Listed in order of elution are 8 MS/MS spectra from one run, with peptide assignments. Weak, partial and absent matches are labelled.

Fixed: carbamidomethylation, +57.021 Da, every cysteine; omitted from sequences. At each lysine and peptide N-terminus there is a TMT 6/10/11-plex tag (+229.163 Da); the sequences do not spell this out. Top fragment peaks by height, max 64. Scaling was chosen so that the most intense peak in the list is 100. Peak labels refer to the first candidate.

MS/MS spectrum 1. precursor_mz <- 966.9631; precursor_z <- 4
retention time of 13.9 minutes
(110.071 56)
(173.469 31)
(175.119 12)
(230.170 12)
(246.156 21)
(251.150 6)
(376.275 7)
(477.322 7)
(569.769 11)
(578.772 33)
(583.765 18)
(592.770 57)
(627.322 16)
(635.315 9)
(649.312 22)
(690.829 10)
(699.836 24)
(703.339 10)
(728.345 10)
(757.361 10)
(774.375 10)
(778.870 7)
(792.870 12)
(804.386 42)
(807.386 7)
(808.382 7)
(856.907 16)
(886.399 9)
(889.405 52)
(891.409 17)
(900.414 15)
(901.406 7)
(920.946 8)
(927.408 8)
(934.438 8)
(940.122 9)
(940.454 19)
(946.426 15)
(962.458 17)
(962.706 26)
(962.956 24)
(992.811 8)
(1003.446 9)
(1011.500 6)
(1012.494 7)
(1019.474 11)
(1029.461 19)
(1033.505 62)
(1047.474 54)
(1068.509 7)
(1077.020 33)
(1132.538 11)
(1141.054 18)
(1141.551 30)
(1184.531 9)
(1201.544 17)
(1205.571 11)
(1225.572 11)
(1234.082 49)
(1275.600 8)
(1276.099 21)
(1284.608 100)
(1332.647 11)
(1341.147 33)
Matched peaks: 175.119 [y1 +R]; 246.156 [y2 +A]; 804.386 [y8]; 1201.544 [y12]; 807.386 [y15++ +QQR]; 920.946 [y17++ +QV]; 1033.505 [y19++ +PQ]; 1077.020 [y20++ +S]; 1141.054 [y21++ +Q]; 1205.571 [y22++ +E]; 1234.082 [y23++ +G]; 1284.608 [y24++ +T]; 1341.147 [y25++ +L]; 940.122 [y26+++ +H]; 992.811 [y28+++ +GT]; 703.339 [b4]; 774.375 [b5 +A]; 889.405 [b6 +N[+0.9840]]; 946.426 [b7 +G]; 1047.474 [b8 +T]; 1184.531 [b9 +H]; 592.770 [b9++]; 649.312 [b10++ +L]; 699.836 [b11++ +T]; 728.345 [b12++ +G]; 792.870 [b13++ +E]; 900.414 [b15++ +QS]; 1332.647 [b22++]; 901.406 [y9-H2O]; 1068.509 [y20-NH3++]; 1132.538 [y21-NH3++]; 1225.572 [y23-NH3++]; 1275.600 [y24-H2O++]; 1276.099 [y24-NH3++]; 1029.461 [b8-H2O]; 583.765 [b9-H2O++]; 690.829 [b11-H2O++]; 891.409 [b15-H2O++]; 1019.474 [a8]; 962.458 [parent-H2O++++]; 962.706 [parent-NH3++++]; 251.150 [internal-HL]; 110.071 [imm(H)]; 230.170 [cleaved tag]; 940.454 [y26+++ iso1]; 962.956 [parent-NH3++++ iso1]; 1141.551 [y21++ iso1]
Potential peptides:
  ACNQAN[+0.9840]GTHLTGEQSPQQVQQRPNADASSPSEAR, probability 0.99
PTMs: deamidation on N6
Share of listed intensity explained: 84%
Species: Chaetomium thermophilum
Stretches of unproven order: A1-Q4, P16-Q17, Q18-V19, Q20-R22, P23-D26, A27-E32

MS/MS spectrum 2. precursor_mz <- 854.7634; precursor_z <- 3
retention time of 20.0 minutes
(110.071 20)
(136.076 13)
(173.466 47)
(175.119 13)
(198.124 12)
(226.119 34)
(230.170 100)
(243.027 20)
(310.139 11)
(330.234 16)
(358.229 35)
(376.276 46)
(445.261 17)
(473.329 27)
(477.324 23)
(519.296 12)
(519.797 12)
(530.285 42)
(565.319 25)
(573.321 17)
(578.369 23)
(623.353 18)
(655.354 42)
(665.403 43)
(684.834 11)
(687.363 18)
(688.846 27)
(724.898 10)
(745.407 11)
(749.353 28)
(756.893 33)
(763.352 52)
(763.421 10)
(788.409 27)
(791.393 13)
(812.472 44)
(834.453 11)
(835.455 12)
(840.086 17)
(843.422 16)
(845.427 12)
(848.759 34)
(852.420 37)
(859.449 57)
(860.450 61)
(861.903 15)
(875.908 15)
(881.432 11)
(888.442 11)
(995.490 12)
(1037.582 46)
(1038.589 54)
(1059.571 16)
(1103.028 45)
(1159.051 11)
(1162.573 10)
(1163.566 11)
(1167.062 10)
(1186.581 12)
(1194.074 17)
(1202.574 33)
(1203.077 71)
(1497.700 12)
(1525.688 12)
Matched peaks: 376.276 [y1 +K]; 477.324 [y2 +T]; 578.369 [y3 +T]; 665.403 [y4 +S]; 812.472 [y5 +F]; 1037.582 [y7 +PQ]; 519.296 [y7++]; 688.846 [y10++ +STE[+21.9819]]; 852.420 [y13++ +PTE]; 995.490 [y16++ +NTA]; 1103.028 [y18++ +SQ]; 358.229 [b1 +Q]; 445.261 [b2 +S]; 573.321 [b3 +Q]; 687.363 [b4 +N]; 788.409 [b5 +T]; 859.449 [b6 +A]; 1186.581 [b9 +PTE]; 1525.688 [b12 +STE[+21.9819]]; 330.234 [a1]; 1497.700 [a12]; 848.759 [parent-H2O+++]; 230.170 [cleaved tag]; 519.797 [y7++ iso1]; 860.450 [b6 iso1]; 1038.589 [y7 iso1]
Potential peptides:
  QSQNTAPTESTEPQFSTTK + a sodium ion in place of a proton (+21.982 Da) (site open), probability 0.90
Species: Chaetomium thermophilum

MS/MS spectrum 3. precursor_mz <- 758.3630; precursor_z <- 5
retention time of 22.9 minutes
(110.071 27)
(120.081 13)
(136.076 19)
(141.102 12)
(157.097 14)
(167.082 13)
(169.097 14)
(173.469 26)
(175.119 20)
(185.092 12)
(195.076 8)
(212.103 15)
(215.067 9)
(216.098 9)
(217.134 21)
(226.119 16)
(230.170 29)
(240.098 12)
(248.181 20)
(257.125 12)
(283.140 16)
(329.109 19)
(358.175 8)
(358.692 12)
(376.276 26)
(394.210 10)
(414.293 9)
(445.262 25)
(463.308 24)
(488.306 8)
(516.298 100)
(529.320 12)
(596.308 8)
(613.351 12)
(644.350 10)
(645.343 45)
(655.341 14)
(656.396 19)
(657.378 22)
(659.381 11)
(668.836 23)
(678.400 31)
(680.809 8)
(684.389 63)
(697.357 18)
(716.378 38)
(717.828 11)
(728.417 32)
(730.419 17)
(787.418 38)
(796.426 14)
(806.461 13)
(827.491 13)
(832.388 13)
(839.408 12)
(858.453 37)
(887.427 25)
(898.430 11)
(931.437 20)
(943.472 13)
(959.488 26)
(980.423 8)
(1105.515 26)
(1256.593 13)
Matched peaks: 175.119 [y1 +R]; 898.430 [y7]; 717.828 [y11++]; 980.423 [y16++]; 645.343 [b5]; 716.378 [b6 +A]; 787.418 [b7 +A]; 858.453 [b8 +A]; 668.836 [y11-H3PO4++]; 832.388 [y14-H3PO4++]; 931.437 [y16-H3PO4++]; 1105.515 [y19-H3PO4++]; 283.140 [internal-PNA]; 110.071 [imm(H)]; 136.076 [imm(Y)]; 230.170 [cleaved tag]
Potential peptides:
  TAAGDAAALNPNALPNHPTPDDVRNS[+79.9663]YTTEQTR, probability 0.80
  another sequence or form, probability 0.20

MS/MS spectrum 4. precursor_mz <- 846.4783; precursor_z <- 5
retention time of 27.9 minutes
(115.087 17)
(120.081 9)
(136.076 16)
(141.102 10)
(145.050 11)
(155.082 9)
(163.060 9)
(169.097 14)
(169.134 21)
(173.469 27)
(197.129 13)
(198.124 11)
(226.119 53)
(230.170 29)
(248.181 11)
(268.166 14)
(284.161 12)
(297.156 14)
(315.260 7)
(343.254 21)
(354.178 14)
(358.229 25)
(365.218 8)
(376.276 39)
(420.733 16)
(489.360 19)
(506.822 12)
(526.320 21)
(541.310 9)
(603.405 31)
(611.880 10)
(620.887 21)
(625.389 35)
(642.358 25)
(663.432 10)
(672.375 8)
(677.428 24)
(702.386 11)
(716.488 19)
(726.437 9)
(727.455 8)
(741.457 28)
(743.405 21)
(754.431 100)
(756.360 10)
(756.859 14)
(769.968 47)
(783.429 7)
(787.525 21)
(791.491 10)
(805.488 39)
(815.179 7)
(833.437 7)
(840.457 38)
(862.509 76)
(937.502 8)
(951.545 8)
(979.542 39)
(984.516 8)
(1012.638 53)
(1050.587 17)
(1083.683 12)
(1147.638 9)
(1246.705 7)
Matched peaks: 376.276 [y1 +K]; 489.360 [y2 +L]; 603.405 [y3 +N]; 716.488 [y4 +L]; 787.525 [y5 +A]; 1012.638 [y7 +PQ]; 506.822 [y7++]; 1083.683 [y8 +A]; 358.229 [b1 +Q]; 526.320 [b3 +PA]; 625.389 [b4 +V]; 754.431 [b5 +E]; 979.542 [b7 +PQ]; 1147.638 [b9 +PA]; 726.437 [a5]; 951.545 [a7]; 268.166 [internal-PAV]; 297.156 [internal-QPA]; 354.178 [internal-PQQ]; 365.218 [internal-PAPV]; 230.170 [cleaved tag]
Potential peptides:
  QPAVEPQPAPVPVAPAVHHQIPQQPMAVAPQALNLK selected as M+1, probability 0.75
  QPAVEPQPAPVPVAPAVHHQ[+0.9840]IPQQPMAVAPQALNLK, probability 0.05
  another sequence or form, probability 0.20

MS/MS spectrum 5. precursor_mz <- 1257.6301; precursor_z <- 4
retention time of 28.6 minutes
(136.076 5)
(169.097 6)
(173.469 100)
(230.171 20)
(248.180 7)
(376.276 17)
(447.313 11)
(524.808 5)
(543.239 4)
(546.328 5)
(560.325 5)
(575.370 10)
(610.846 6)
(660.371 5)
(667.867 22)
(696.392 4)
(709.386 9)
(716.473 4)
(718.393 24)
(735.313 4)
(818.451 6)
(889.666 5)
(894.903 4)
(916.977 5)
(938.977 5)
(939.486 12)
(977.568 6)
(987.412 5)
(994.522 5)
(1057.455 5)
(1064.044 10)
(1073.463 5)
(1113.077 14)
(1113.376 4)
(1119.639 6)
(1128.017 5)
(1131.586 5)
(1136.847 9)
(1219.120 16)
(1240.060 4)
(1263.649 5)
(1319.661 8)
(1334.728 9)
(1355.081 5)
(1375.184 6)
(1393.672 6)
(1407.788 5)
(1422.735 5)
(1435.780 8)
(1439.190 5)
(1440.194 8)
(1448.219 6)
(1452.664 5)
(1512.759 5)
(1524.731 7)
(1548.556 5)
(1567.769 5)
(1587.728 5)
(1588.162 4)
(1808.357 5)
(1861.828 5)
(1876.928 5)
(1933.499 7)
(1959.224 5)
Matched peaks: 376.276 [y1 +K]; 447.313 [y2 +A]; 575.370 [y3 +Q]; 977.568 [y7]; 1113.077 [y17++]; 1219.120 [y19++ +PD]; 1319.661 [y21++ +SN]; 716.473 [b2 +KE]; 524.808 [b6++]; 1119.639 [b7 +A]; 560.325 [b7++]; 610.846 [b8++ +T]; 1334.728 [b9 +N]; 667.867 [b9++]; 1435.780 [b10 +T]; 718.393 [b10++]; 938.977 [b14++]; 1375.184 [y22-NH3++]; 1439.190 [y23-NH3++]; 709.386 [b10-H2O++]; 994.522 [b15-NH3++]; 1407.788 [a10]; 136.076 [imm(Y)]; 230.171 [cleaved tag]; 939.486 [b14++ iso1]
Potential peptides:
  KEASSSATNTPTNEQQQQSNPDVNLNREETEYMSALQAK selected as M+1, probability 0.55
  KEASSSATNTPTN[+0.9840]EQQQQSNPDVNLNREETEYMSALQAK, probability 0.15
  KEASSSATNTPTNEQQQQSN[+0.9840]PDVNLNREETEYMSALQAK, probability 0.05
  another sequence or form, probability 0.25

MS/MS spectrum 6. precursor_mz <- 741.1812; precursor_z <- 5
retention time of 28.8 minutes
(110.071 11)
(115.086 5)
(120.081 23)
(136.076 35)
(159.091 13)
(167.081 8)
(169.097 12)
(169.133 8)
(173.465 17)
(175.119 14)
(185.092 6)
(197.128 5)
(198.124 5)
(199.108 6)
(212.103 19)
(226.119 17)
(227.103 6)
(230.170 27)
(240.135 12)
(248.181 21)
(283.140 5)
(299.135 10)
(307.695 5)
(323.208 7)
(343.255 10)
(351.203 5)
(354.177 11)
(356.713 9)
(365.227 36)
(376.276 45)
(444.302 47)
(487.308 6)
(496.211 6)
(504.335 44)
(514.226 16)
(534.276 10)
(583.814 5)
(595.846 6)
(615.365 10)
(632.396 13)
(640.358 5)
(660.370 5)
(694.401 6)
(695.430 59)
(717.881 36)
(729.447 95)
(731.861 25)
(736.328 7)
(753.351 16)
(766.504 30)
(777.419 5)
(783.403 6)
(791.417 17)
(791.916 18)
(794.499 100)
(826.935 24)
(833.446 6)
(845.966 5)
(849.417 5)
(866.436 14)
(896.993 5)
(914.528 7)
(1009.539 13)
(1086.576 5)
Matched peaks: 376.276 [y1 +K]; 504.335 [y2 +Q]; 632.396 [y3 +Q]; 729.447 [y4 +P]; 365.227 [y4++]; 914.528 [y6 +GQ]; 1086.576 [y8 +GN[+0.9840]]; 343.255 [b1 +L]; 444.302 [b2 +T]; 695.430 [b5 +PPG]; 794.499 [b6 +V]; 487.308 [y2-NH3]; 615.365 [y3-NH3]; 356.713 [y4-NH3++]; 766.504 [a6]; 169.097 [internal-PA]; 169.133 [internal-VP-CO]; 197.128 [internal-VP]; 198.124 [internal-QP-CO]; 199.108 [internal-TP]; 212.103 [internal-PN]; 226.119 [internal-QP]; 240.135 [internal-PAA]; 283.140 [internal-NPA]; 299.135 [internal-PNS]; 351.203 [internal-PPGV]; 354.177 [internal-QPQ]; 514.226 [internal-PNSTN]; 136.076 [imm(Y)]; 230.170 [cleaved tag]
Potential peptides:
  LTPPGVPNSTNPAAIYGTTSSSGTN[+0.9840]GN[+0.9840]GQPQQK, probability 0.30
  LTPPGVPNSTNPAAIYGTTSSSGTNGN[+0.9840]GQPQQK selected as M+1, probability 0.20
  LTPPGVPNSTN[+0.9840]PAAIYGTTSSSGTNGN[+0.9840]GQPQQK, probability 0.15
  LTPPGVPN[+0.9840]STNPAAIYGTTSSSGTNGN[+0.9840]GQPQQK, probability 0.10
  another sequence or form, probability 0.25

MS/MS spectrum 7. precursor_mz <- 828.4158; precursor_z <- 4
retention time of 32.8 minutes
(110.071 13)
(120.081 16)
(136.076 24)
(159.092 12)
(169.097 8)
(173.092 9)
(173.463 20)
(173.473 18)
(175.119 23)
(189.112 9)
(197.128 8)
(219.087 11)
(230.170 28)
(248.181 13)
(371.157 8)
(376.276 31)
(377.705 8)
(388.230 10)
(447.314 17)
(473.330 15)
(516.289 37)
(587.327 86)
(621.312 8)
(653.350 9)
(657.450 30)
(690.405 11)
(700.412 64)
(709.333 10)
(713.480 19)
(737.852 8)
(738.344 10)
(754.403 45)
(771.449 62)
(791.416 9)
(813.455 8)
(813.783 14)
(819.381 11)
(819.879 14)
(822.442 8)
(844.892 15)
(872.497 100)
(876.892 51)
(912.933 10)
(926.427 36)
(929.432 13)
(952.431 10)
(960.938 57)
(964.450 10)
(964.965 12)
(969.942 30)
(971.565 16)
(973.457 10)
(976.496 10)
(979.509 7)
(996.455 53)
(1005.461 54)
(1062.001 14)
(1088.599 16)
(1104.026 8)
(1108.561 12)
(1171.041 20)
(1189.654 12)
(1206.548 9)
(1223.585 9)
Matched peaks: 175.119 [y1 +R]; 388.230 [y3 +NV]; 516.289 [y4 +Q]; 587.327 [y5 +A]; 700.412 [y6 +L]; 771.449 [y7 +A]; 872.497 [y8 +T]; 971.565 [y9 +V]; 653.350 [b3 +YM[+15.9949]L]; 754.403 [b4 +T]; 979.509 [b6 +PQ]; 1108.561 [b7 +E]; 1223.585 [b8 +N[+0.9840]]; 709.333 [b10++ +GH]; 737.852 [b11++ +G]; 819.381 [b12++ +Y]; 876.892 [b13++ +D]; 926.427 [b14++ +V]; 969.942 [b15++ +S]; 1005.461 [b16++ +A]; 1062.001 [b17++ +I]; 690.405 [b4-CH4SO]; 1206.548 [b8-NH3]; 960.938 [b15-H2O++]; 996.455 [b16-H2O++]; 173.092 [internal-TA]; 110.071 [imm(H)]; 136.076 [imm(Y)]; 230.170 [cleaved tag]; 819.879 [b12++ iso1]
Potential peptides:
  YM[+15.9949]LTPQEN[+0.9840]GHGYDVSAITNVTALAQNVR selected as M+2, probability 0.90
PTMs: oxidation on M2 and deamidation on N8
Share of listed intensity explained: 67%
Species: Chaetomium thermophilum
Stretches of unproven order: Y1-L3, P5-Q6, G9-H10, T18-N19, N26-V27

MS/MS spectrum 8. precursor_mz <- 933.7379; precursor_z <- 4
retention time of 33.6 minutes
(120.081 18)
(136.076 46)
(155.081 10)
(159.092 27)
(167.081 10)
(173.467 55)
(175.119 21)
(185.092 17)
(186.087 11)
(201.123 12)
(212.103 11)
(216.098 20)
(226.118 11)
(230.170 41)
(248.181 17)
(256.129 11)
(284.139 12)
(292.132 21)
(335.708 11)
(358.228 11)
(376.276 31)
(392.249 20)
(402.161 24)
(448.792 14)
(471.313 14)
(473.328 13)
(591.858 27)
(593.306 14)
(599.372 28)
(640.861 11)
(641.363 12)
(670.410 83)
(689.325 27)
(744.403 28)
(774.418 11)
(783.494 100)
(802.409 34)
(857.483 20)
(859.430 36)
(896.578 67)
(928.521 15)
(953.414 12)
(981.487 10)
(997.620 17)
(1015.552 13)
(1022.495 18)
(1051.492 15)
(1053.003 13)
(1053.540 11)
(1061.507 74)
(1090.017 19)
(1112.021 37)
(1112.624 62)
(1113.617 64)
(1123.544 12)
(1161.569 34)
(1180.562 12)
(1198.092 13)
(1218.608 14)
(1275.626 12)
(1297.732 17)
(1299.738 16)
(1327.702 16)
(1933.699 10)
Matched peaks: 175.119 [y1 +R]; 744.403 [y6]; 857.483 [y7 +L]; 928.521 [y8 +A]; 1015.552 [y9 +S]; 1327.702 [y12 +SQP]; 1061.507 [y20++]; 1112.021 [y21++ +T]; 1161.569 [y22++ +V]; 1275.626 [y24++ +DL]; 358.228 [b1 +Q]; 471.313 [b2 +L]; 599.372 [b3 +Q]; 670.410 [b4 +A]; 783.494 [b5 +L]; 896.578 [b6 +L]; 997.620 [b7 +T]; 1297.732 [b10 +NAD]; 1053.003 [y20-NH3++]; 167.081 [internal-PS-H2O]; 185.092 [internal-PS]; 186.087 [internal-NA]; 201.123 [internal-VT]; 216.098 [internal-TN]; 226.118 [internal-QP]; 256.129 [internal-PSA]; 402.161 [internal-TNAD]; 230.170 [cleaved tag]
Potential peptides:
  QLQALLTNADLVTPSTTSPSDSQPSALAQELQR, carrying a sodium ion in place of a proton (+21.982 Da) at an undetermined site, probability 0.90
Species: Chaetomium thermophilum

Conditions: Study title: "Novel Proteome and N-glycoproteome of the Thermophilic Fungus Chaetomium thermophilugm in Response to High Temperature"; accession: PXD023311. The specimen is from Thermochaetoides thermophila. Proteins were proteolysed with trypsin. MS2 spectra: HCD, acquired on Q Exactive Plus.